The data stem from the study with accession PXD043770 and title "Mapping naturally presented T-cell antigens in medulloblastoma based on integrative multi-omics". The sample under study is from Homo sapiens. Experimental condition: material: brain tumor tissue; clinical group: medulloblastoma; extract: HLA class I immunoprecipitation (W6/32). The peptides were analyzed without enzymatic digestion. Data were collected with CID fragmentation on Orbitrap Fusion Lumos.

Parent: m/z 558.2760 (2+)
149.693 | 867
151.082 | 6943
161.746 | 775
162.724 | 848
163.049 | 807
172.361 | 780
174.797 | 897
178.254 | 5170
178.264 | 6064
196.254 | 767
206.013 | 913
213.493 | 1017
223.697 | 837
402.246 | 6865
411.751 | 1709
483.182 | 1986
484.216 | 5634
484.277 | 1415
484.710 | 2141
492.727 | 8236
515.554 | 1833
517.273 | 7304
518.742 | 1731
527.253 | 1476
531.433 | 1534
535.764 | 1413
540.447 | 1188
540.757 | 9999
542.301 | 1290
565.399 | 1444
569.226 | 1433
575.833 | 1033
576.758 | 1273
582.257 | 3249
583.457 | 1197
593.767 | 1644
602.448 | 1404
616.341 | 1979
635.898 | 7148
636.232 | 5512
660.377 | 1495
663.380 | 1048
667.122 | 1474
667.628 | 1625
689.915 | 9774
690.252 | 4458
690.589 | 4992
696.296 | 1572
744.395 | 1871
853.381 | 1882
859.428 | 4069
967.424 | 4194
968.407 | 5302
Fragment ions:
402.246 y3
483.182 b4-NH3
484.216 b8-NH3²⁺
492.727 b8²⁺
517.273 y4
582.257 b5-NH3
616.341 y5
696.296 b6-H2O
744.395 y6
853.381 b7-NH3
859.428 y7
967.424 b8-NH3
Assignment: QQDQVDRNI
Confidence: secure, 99%
Mass error: +0.7 ppm; Cleavages seen: 6 of 8; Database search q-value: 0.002; Source protein: Non-POU domain-containing octamer-binding protein (NONO, Q15233); Protein positions: 281-289; Species: Homo sapiens; Measured neutral mass: 1114.537 Da; Order not shown by the fragments: R7-N8